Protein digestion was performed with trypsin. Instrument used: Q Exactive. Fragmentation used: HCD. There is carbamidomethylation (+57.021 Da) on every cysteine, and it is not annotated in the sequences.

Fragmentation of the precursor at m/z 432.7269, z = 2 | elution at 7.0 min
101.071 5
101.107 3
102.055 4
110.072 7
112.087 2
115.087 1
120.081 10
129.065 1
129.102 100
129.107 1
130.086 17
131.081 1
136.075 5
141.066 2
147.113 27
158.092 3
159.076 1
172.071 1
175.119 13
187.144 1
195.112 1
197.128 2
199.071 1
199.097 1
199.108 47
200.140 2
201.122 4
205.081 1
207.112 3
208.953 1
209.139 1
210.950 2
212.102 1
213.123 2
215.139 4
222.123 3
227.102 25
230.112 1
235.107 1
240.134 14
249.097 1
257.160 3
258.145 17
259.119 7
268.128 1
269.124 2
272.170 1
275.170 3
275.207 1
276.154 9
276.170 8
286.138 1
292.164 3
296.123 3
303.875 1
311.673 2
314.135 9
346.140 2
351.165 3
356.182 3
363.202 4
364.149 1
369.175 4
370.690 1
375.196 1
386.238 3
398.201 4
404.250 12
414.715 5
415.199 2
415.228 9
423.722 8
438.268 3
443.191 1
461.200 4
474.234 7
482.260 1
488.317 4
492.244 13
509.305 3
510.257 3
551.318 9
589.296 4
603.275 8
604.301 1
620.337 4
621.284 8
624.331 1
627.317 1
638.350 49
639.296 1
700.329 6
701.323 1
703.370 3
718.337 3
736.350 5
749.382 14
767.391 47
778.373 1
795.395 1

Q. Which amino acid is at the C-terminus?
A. Lysine (K)

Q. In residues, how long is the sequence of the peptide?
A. It contains 7 residues.

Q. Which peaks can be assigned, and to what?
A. 129.102 y1-H2O, 638.350 y5, 767.391 y6, 199.108 a2, 147.113 y1, 227.102 b2, 130.086 y1-NH3, 258.145 y2-H2O, 749.382 y6-H2O, 492.244 internal-ESFK, 404.250 y3, 120.081 F immonium, 314.135 b3, 276.154 y2, 551.318 y4, 423.722 prec-H2O^2, 276.170 internal-FK, 700.329 b6-H2O, 461.200 b4, 363.202 internal-SFK, 102.055 E immonium, 589.296 b5, 620.337 y5-H2O, 386.238 y3-H2O, 207.112 internal-SF-CO, 296.123 b3-H2O, 718.337 b6, 101.107 K immonium, 346.140 internal-ESF-H2O, 364.149 internal-ESF, 235.107 internal-SF, 443.191 b4-H2O, 375.196 y6-H2O^2, 286.138 a3

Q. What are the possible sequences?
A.
1) PESFKEK | almost certain, 99%

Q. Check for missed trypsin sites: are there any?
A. 1 altogether: after K5.

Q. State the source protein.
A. HIG1 domain family member 2A, mitochondrial (HIGD2A, Q9BW72), residues 32 to 38.

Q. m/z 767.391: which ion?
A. m/z 767.391 is assigned as y6, that is, the last 6 residues (ESFKEK), charge 1+.

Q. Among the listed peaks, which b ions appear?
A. b2, b3, b4, b5 and b6.